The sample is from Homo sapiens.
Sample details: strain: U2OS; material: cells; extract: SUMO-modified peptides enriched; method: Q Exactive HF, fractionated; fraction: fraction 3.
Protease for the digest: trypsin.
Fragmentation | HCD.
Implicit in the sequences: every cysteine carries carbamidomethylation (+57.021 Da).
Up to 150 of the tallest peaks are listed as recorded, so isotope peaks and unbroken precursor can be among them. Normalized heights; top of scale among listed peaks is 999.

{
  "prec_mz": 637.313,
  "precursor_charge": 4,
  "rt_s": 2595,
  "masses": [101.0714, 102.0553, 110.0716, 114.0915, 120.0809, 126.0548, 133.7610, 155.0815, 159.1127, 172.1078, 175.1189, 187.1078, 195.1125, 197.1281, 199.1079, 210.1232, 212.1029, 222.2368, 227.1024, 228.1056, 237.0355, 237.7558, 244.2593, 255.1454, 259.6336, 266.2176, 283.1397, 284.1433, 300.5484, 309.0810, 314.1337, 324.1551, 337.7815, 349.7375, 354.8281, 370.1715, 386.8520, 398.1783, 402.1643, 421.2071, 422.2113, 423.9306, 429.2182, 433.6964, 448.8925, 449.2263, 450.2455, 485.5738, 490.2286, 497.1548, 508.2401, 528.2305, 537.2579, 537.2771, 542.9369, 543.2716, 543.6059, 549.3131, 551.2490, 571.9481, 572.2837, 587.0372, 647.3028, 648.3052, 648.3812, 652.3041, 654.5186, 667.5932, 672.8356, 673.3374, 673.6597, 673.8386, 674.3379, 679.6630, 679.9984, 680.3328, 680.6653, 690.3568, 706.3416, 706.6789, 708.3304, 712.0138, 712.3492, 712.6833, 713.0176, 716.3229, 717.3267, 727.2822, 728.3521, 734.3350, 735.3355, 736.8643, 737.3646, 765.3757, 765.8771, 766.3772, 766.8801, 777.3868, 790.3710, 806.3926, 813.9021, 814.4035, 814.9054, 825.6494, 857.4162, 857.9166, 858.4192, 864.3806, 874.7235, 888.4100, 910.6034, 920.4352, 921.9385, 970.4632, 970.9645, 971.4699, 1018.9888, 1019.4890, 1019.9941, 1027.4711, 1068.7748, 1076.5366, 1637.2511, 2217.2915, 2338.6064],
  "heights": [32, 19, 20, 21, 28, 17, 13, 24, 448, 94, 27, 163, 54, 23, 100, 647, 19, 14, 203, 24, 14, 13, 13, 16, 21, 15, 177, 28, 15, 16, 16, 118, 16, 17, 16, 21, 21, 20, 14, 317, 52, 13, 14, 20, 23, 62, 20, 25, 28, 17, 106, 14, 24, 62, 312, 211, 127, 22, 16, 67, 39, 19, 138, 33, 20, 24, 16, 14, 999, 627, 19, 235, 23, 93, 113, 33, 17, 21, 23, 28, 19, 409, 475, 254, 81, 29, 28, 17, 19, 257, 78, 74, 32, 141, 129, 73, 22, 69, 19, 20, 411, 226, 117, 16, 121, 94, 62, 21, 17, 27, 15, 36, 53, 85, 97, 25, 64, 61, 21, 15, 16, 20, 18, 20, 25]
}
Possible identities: {"SVPEPPPESPGQPNLRPDDSAFGR": "99%"}
Monoisotopic mass: 2545.2197 Da; Share of listed intensity explained: 79%; From protein: Prickle planar cell polarity protein 3 (PRICKLE3, O43900); Position in protein: 445-468; Taxon: Homo sapiens; Neutral mass: 2545.223 Da; Order taken from the database: S1-V2, P3-E4, P13-R16, P17-D18, A21-G23
Fragment assignments: 672.84 = y12 2+, 673.34 = y12 2+ M+1, 712.35 = y20 3+ M+1, 159.11 = a2, 813.90 = y15 2+, 712.01 = y20 3+, 421.21 = int(PEPP), 542.94 = y15 3+, 712.68 = y20 3+ M+2, 673.84 = y12 2+ M+2, 814.40 = y15 2+ M+1, 543.27 = y15 3+ M+1, 227.10 = int(PE), 283.14 = int(PGQ), 187.11 = b2, 765.38 = y14 2+, 647.30 = int(PEPPPE), 765.88 = y14 2+ M+1, 543.61 = y15 3+ M+2, 857.42 = y16 2+, 324.16 = int(PEP), 814.91 = y15 2+ M+2, 680.00 = y19 3+ M+1, 508.24 = int(PPPES), 199.11 = int(PE-CO), 970.96 = y18 2+ M+1, 857.92 = y16 2+ M+1, 679.66 = y19 3+, 970.46 = y18 2+, 713.02 = y20 3+ M+3, 736.86 = y13 2+, 766.38 = y14 2+ M+2, 571.95 = y16 3+, 1018.99 = y19 2+, 858.42 = y16 2+ M+2, 537.28 = y5, 1019.49 = y19 2+ M+1, 195.11 = int(PP), 921.94 = y17 2+, 422.21 = int(PEPP) M+1, 572.28 = y16 3+ M+1, 920.44 = b9, 648.31 = int(PEPPPE) M+1, 680.33 = y19 3+ M+2, 737.36 = y13 2+ M+1, 101.07 = imm Q, 120.08 = imm F, 284.14 = int(PGQ) M+1, 175.12 = y1, 971.47 = y18 2+ M+2, 155.08 = int(PG), 228.11 = int(PE) M+1, 652.30 = y6, 448.89 = y12 3+, 674.34 = y12 2+ M+3, 197.13 = int(VP), 766.88 = y14 2+ M+3, 1019.99 = y19 2+ M+2, 370.17 = int(SPGQ), 864.38 = y8, 450.25 = y4, 102.06 = imm E, 212.10 = int(PN), 728.35 = y13-NH3 2+, 680.67 = y19 3+ M+3, 314.13 = int(PES)